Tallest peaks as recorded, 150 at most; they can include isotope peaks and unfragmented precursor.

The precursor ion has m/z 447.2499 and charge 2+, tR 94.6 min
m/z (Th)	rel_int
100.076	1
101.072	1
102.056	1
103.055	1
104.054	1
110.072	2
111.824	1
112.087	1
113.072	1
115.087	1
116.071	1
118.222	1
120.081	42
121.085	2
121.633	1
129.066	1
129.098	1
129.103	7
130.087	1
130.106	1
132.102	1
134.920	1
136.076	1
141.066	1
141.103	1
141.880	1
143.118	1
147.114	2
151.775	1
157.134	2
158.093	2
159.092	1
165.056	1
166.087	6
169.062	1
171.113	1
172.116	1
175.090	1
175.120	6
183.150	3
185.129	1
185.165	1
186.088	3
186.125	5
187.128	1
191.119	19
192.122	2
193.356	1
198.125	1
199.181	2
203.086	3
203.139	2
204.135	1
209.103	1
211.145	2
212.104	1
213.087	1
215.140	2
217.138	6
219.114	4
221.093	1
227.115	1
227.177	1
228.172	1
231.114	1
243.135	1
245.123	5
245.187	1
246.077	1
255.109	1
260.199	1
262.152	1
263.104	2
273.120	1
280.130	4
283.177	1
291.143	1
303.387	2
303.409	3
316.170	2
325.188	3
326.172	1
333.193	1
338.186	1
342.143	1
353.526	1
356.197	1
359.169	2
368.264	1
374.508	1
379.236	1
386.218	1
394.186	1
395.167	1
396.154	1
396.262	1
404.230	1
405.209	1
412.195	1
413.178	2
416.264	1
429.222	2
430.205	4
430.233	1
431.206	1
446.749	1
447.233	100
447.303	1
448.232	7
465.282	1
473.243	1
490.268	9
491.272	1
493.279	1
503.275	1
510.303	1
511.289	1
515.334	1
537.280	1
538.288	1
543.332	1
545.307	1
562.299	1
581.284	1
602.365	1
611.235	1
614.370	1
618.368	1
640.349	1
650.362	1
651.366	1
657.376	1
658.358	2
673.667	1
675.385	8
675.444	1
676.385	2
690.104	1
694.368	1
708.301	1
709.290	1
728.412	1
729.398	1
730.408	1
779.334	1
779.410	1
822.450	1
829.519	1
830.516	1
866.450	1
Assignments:
| m/z | ion |
|---|---|
| 166.087 | y1 +F |
| 280.130 | y2 +N |
| 490.268 | y4 +PI |
| 618.368 | y5 +K |
| 675.385 | y6 +G |
| 822.450 | y7 +F |
| 219.114 | b2 +AF |
| 404.230 | b4 +GK |
| 614.370 | b6 +PI |
| 728.412 | b7 +N |
| 263.104 | y2-NH3 |
| 473.243 | y4-NH3 |
| 658.358 | y6-NH3 |
| 386.218 | b4-H2O |
| 356.197 | b7-NH3^2+ |
| 191.119 | a2 |
| 183.150 | PI-CO internal |
| 186.125 | GK internal |
| 211.145 | PI internal |
| 283.177 | GKP internal |
| 325.188 | PIN internal |
| 333.193 | FGK internal |
| 396.262 | GKPI internal |
| 120.081 | immonium F |
| 121.085 | immonium F 13C |
| 187.128 | GK internal 13C |
| 192.122 | a2 13C |
| 491.272 | y4 13C |
| 676.385 | y6 13C |
Matches:
1. AFGKPINF | near certain
Monoisotopic mass: 892.4807 Da
Precursor mass error: +5.1 ppm
Share of listed intensity explained: 35%
Bond coverage: 6 of 7
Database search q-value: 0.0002
Taxon: Drosophila melanogaster
Precursor neutral mass: 892.485 Da
Termini: one end was not made by the enzyme
Order not fixed by the main ion series: P5-I6

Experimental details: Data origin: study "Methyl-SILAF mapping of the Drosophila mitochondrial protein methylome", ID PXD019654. Species: Drosophila melanogaster. Digestion was done with trypsin. Which fragmentation method? HCD.